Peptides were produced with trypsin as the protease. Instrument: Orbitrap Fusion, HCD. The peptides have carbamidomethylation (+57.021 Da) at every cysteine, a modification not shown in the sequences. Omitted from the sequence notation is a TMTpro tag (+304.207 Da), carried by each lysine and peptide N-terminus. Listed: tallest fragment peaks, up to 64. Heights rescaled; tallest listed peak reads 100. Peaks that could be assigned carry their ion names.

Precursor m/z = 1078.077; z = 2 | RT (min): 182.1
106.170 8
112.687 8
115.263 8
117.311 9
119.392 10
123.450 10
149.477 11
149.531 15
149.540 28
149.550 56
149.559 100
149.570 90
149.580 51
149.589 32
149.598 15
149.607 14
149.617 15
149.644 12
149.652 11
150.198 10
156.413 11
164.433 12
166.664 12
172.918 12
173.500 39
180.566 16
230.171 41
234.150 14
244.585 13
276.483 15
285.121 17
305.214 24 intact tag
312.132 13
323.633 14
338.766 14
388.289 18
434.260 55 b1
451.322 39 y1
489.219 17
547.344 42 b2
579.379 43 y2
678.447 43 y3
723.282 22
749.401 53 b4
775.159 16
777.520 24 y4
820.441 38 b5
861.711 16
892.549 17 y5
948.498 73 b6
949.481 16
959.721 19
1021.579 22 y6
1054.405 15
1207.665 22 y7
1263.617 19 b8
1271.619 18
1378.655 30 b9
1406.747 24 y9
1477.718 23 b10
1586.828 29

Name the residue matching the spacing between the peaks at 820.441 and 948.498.
A gap of 128.057 fits glutamine (Q), residue mass 128.059.

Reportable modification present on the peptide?
No, there is none to report.

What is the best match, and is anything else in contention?
EISDAQWEDVVQK, 99%

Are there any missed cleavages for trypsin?
No site was missed.

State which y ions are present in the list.
y1, y2, y3, y4, y5, y6, y7 and y9.

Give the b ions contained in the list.
b1, b2, b4, b5, b6, b8, b9 and b10.

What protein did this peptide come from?
Male-enhanced antigen 1 (Mea1, Q64327), residues 150 to 162.